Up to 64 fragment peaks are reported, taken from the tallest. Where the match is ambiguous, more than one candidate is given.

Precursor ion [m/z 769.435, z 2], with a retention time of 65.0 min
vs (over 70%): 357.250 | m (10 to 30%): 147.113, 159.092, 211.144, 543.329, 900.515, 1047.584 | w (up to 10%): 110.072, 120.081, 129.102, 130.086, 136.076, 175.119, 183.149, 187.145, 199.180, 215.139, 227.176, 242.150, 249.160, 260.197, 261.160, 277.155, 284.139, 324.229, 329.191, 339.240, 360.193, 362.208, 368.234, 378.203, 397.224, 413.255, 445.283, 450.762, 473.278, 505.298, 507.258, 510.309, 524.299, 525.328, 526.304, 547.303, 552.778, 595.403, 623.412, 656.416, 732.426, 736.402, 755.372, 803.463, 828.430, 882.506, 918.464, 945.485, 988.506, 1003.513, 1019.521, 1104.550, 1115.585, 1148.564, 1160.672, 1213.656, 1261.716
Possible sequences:
1. LYTIFPAGGLSGTLK (prob. 99%)
Modified residues: none
Chemical formula: C73H116N16O20
Calculated mass: 1536.8552 Da
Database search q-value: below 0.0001
Residues whose order the peaks leave open: L1-Y2, G8-L10, S11-T13
Fragment annotation: {"imm(F)": 120.081, "y1-H2O": 129.102, "y1-NH3": 130.086, "imm(Y)": 136.076, "y1": 147.113, "a2": 249.160, "y2": 260.197, "b2": 277.155, "b3-H2O": 360.193, "TIF internal": 362.208, "b3": 378.203, "y10++": 450.762, "b4-H2O": 473.278, "y5": 505.298, "y11++": 524.299, "y8": 732.426, "y9": 803.463, "y10-H2O": 882.506, "y10": 900.515, "y11": 1047.584, "y12": 1160.672, "y13": 1261.716}

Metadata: Source organism: Maribacter sp. MAR_2009_72. Sample conditions: strain: MAR_2009_72 (DSM 29384); material: cells; medium: HaHa_100V with 0.3 g/L casamino acids; treatment: galactose; dose: 2 g/L; time: harvest at OD600 0.25. Proteolysis was carried out with trypsin. Instrument: Q Exactive HF; fragmentation: HCD.